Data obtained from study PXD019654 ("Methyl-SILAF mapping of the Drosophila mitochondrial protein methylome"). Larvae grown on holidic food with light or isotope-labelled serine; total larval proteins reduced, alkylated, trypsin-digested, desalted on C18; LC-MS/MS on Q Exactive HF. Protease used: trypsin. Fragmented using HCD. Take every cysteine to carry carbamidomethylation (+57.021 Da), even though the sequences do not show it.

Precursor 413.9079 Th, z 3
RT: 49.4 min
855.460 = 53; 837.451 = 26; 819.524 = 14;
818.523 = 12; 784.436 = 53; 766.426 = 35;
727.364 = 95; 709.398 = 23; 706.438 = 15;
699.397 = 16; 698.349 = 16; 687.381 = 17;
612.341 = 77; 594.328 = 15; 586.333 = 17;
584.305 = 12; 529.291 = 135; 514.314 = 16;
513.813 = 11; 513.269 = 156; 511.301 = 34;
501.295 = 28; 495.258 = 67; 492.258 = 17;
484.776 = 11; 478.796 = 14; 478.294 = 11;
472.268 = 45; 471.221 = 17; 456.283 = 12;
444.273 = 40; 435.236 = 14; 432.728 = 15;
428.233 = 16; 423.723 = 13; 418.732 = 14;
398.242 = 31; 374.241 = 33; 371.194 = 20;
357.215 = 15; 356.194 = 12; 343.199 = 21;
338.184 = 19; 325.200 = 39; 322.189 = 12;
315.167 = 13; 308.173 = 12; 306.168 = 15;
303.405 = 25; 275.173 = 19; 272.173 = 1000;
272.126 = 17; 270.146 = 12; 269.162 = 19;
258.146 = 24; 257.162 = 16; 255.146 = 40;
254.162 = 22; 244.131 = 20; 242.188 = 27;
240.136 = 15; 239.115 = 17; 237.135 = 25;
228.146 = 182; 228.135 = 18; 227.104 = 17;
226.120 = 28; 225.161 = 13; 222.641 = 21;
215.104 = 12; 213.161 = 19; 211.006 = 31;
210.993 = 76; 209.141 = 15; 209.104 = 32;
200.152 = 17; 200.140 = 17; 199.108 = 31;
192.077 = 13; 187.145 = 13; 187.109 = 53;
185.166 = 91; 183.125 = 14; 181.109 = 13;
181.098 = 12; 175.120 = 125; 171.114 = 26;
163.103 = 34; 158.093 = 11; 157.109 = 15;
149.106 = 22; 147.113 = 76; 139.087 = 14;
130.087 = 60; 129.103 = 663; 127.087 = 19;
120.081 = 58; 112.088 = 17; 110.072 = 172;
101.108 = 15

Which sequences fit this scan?
LKDVPTAKDPR (high, 99%)

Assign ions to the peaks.
imm K = 101.108; imm R-NH3 = 112.088; y1-H2O = 157.109; y1-NH3 = 158.093; y1 = 175.120; b2-NH3 = 225.161; b2 = 242.188; y2-H2O = 254.162; y2-NH3 = 255.146; PTA internal = 270.146; y2 = 272.173; AKD internal = 315.167; KDV internal = 343.199; b3 = 357.215; PTAK internal = 398.242; b4 = 456.283; b9^2+ = 484.776; PTAKD internal = 513.269; y5 = 586.333; y6 = 687.381; y7-H2O = 766.426; y7 = 784.436

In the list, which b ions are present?
b2, b3, b4 and b9.

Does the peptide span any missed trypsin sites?
Yes, 2; the enzyme did not cut after K2 and K8.

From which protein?
Glutamate dehydrogenase, mitochondrial (Gdh, P54385), residues 46 to 56.